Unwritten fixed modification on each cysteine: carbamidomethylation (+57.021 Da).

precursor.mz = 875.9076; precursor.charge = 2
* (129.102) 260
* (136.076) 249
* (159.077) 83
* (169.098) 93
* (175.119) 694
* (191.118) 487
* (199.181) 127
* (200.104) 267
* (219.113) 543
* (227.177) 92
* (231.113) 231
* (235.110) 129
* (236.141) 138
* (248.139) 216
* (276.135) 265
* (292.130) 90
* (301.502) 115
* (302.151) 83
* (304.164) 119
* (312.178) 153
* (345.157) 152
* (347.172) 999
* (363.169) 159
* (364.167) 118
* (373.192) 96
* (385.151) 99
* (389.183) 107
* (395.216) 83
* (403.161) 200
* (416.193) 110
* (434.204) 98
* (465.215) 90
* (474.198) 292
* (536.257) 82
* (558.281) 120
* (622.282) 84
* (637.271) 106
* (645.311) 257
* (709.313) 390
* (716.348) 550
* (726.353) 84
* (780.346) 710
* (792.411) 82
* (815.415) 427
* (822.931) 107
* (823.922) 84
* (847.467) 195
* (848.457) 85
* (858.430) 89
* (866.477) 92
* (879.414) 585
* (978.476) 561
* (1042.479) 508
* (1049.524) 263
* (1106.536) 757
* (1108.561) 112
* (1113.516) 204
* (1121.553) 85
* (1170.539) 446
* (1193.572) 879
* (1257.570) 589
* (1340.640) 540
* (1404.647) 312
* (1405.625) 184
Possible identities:
- FAQFSGAYVASYM[Oxidation]HR [99%]
Elemental formula: C80H111N21O22S
Monoisotopic mass: 1749.7933 Da
Precursor error: +4.2 ppm
Matched intensity: 74%
Measured neutral mass: 1749.801 Da
Assignments:
ion	m/z
immonium Y	136.076
AS internal	159.077
y1	175.119
a2	191.118
AQ internal	200.104
b2	219.113
FS internal	235.110
QF-CO internal	248.139
QF internal	276.135
FSG internal	292.130
y2	312.178
QFS-H2O internal	345.157
b3	347.172
QFS internal	363.169
y3-CH4SO	395.216
AQFS internal	434.204
y4-CH4SO	558.281
y4	622.282
y5-CH4SO	645.311
y5	709.313
y6-CH4SO	716.348
y6	780.346
y7-CH4SO	815.415
y7	879.414
y8-CH4SO	978.476
y9-CH4SO	1049.524
y10-CH4SO	1106.536
y9	1113.516
y10	1170.539
y11-CH4SO	1193.572
y11	1257.570
y12-CH4SO	1340.640
y12	1404.647

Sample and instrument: This one is from Streptomyces peucetius subsp. caesius. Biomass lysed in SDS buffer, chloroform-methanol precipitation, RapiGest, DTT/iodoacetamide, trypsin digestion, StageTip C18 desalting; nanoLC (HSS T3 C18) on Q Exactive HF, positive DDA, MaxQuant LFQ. Cleaved with trypsin. Fragmentation was carried out by HCD, with Q Exactive HF as the instrument.